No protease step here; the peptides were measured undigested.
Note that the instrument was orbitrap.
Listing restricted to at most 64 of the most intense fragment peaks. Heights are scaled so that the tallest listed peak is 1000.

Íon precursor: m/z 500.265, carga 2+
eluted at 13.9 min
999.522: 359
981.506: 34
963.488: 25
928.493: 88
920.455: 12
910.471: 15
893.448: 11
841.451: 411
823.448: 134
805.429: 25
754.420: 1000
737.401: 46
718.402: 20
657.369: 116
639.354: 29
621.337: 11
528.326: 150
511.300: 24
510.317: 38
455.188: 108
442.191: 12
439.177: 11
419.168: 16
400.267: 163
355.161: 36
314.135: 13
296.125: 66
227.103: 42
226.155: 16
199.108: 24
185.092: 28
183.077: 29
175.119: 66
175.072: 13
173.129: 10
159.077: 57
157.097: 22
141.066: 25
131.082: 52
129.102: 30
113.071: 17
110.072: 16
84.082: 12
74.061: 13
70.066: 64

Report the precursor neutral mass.
The neutral mass is 998.515 Da, from (m/z − 1.00728) × 2.

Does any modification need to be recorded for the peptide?
None.

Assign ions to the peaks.
175.119	y1
400.267	y3
528.326	y4
657.369	y5
754.420	y6
841.451	y7
928.493	y8
159.077	b2
510.317	y4-H2O
511.300	y4-NH3
639.354	y5-H2O
737.401	y6-NH3
823.448	y7-H2O
910.471	y8-H2O
141.066	b2-H2O
131.082	a2
999.522	p
157.097	int(SP-CO)
175.072	int(SS)
185.092	int(SP)
199.108	int(PE-CO)
226.155	int(PK)
227.103	int(PE)
296.125	int(SPE-H2O)
314.135	int(SPE)
355.161	int(PEQ)
442.191	int(SPEQ)
70.066	imm P
84.082	imm K-NH3

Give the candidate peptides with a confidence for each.
ASSPEQPKR - 99%

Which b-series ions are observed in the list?
b2.

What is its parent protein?
ETS-related transcription factor Elf-1 (ELF1, P32519), residues 166 to 174.

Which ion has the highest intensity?
Identity of m/z 754.420: y6 - the last 6 residues (PEQPKR), charge 1+.